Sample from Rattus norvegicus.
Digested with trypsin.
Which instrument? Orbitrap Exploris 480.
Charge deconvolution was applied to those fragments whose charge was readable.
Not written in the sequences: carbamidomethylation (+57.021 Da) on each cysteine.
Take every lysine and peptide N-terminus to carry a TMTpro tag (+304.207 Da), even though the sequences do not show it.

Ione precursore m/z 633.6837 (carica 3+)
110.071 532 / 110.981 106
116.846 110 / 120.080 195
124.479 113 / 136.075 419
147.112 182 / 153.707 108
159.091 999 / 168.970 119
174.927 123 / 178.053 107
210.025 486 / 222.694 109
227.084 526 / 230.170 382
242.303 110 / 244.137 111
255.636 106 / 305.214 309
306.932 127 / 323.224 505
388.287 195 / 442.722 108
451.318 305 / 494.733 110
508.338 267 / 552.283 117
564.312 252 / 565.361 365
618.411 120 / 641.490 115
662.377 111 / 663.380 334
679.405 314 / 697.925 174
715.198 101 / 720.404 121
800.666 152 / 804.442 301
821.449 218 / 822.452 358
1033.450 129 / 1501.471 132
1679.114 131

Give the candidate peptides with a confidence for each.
{"VCVGTWNVNGGK": "99%"}

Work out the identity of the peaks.
y1 = 451.318, y2 = 508.338, y3 = 565.361, y4 = 679.405, b2 = 564.312, b3 = 663.380, b4 = 720.404, b5 = 821.449, y4-NH3 = 662.377, Imm-W = 159.091, cleaved tag = 305.214